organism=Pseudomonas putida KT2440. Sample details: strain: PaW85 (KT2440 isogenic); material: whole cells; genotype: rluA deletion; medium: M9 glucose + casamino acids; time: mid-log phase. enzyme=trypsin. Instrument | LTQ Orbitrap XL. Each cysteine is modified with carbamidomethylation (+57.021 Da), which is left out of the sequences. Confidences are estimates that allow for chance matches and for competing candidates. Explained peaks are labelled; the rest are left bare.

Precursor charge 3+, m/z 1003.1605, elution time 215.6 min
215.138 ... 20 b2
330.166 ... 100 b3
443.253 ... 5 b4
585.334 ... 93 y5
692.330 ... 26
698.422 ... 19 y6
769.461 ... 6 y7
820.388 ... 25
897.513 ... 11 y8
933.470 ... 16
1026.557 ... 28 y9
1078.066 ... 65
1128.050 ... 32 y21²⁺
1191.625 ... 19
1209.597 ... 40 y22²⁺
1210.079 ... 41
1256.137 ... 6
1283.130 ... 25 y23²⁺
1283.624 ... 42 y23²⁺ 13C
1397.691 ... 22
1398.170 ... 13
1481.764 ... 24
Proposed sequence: TIDIFYGSGTQAHNTDFIEQALPAIER [0.90]
Monoisotopic mass: 3006.4723 Da
Cleavages seen: 10 of 26
Protein: Glycosyl transferase (PP_1786, Q88LZ0)
Position in protein: 552-578
Species: Pseudomonas putida
Neutral mass: 3006.460 Da